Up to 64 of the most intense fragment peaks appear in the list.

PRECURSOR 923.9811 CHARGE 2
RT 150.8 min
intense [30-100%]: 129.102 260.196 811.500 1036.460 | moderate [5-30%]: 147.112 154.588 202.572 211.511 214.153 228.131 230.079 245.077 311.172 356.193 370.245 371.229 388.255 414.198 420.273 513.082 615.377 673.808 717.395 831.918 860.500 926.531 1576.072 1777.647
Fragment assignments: 147.112 = y1; 260.196 = y2; 388.255 = y3; 615.377 = y5; 811.500 = y7; 926.531 = y8; 831.918 = y14^2; 414.198 = b4; 1036.460 = b9; 673.808 = b12^2; 129.102 = y1-18; 370.245 = y3-18; 371.229 = y3-17; 230.079 = internal-ND; 245.077 = internal-DE; 311.172 = internal-PVN; 356.193 = internal-NIQ
Proposed peptides: {"IANDESYKDPVNIQIK": 0.99}
Precursor error: +0.2 ppm
Share of listed intensity explained: 80%
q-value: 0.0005
From protein: SH3 domain-containing protein (TRIADDRAFT_59818, B3S6I6)
Precursor neutral mass: 1845.948 Da
Order taken from the database: I1-A2, N3-D4, E5-K8, P10-V11

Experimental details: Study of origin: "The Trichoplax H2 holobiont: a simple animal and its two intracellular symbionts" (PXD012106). Taxon: Trichoplax sp. H2. Conditions of this sample: material: whole animals. Digested with trypsin. Which instrument and fragmentation? Q Exactive and HCD.